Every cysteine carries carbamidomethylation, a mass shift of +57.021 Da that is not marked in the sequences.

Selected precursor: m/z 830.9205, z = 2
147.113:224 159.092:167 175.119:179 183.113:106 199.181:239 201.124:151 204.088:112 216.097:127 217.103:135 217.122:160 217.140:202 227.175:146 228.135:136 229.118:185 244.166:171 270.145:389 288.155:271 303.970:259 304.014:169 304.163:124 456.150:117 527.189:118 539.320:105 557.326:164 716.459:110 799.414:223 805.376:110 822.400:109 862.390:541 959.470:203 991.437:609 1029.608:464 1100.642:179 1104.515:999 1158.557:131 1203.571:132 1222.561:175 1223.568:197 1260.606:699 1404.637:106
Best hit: SSIIGVIEGGDVTEER (98%)
Molecular formula: C69H117N19O28 | Monoisotopic mass: 1659.8315 Da | Intensity explained: 55% | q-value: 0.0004 | From protein: Queuine tRNA-ribosyltransferase accessory subunit 2 (QTRT2, A0AAA9SYU6) | Observed mass: 1659.826 Da | Order taken from the database: S1-I3, G10-E14
Identified fragments:
- y1, 175.119
- int. SI-H2O, 183.113
- int. II-CO, 199.181
- int. SI, 201.124
- int. II, 227.175
- b3-H2O, 270.145
- b3, 288.155
- y2, 304.163
- b6-H2O, 539.320
- b6, 557.326
- y7, 805.376
- precursor-NH3²⁺, 822.400
- y8, 862.390
- y9, 991.437
- y10, 1104.515
- y11, 1203.571
- y12, 1260.606

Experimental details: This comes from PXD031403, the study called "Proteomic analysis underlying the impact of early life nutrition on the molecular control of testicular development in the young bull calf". Sample source (organism): Bos taurus. Sample details: material: testes parenchyma. Digest: trypsin. Spectra were acquired by HCD fragmentation; the instrument was Q Exactive.